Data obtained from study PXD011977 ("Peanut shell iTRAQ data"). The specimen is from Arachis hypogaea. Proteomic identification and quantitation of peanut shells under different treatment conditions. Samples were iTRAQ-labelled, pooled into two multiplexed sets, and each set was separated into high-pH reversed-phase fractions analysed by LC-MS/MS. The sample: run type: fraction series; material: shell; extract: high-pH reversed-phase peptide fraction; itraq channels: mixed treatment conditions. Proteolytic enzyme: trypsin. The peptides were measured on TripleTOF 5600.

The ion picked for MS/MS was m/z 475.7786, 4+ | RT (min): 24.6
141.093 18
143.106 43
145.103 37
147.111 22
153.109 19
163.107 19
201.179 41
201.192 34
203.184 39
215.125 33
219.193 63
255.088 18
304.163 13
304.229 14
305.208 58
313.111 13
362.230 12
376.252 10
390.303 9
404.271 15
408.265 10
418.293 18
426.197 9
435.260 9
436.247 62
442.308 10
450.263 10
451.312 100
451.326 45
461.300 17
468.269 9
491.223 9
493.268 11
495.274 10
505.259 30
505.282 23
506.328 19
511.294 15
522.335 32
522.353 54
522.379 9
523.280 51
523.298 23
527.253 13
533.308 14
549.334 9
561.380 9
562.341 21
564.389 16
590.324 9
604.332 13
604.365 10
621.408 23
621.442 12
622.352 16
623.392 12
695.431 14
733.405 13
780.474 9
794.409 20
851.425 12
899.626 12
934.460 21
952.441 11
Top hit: [iTRAQ8plex]-MSVGDGTLTIVAK[iTRAQ8plex]
Assignment confidence: 99%
Mass error: -5.7 ppm; Bond coverage: 7 of 12; Measured neutral mass: 1899.085 Da
Peak labels:
451.31	y1
436.25	b1
305.21	whole tag
522.35	y2
523.28	b2
505.28	b2-H2O
934.46	b7-H2O
794.41	b5
622.35	b3
604.33	b3-H2O
851.43	b6
408.27	a1